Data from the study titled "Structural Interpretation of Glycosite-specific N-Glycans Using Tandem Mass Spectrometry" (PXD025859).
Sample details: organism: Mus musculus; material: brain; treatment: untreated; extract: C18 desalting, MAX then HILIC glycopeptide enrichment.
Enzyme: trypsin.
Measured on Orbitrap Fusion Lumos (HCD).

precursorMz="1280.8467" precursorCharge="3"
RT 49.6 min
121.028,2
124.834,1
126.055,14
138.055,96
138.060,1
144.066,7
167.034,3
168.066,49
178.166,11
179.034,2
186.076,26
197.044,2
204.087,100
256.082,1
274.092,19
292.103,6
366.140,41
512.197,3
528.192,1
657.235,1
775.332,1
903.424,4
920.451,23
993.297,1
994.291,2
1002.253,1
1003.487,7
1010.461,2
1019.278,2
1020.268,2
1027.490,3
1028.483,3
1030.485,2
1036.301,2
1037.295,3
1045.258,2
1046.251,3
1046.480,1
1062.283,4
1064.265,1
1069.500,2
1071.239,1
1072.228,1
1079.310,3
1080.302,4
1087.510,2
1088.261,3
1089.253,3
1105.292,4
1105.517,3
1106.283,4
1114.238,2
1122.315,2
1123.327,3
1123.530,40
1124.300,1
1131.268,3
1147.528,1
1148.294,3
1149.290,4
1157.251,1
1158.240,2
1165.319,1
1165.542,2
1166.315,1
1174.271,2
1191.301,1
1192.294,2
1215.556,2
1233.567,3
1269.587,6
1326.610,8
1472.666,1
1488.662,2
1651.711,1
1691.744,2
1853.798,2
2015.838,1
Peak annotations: nothing assigned
Match: unassigned
Precursor neutral mass: 3839.518 Da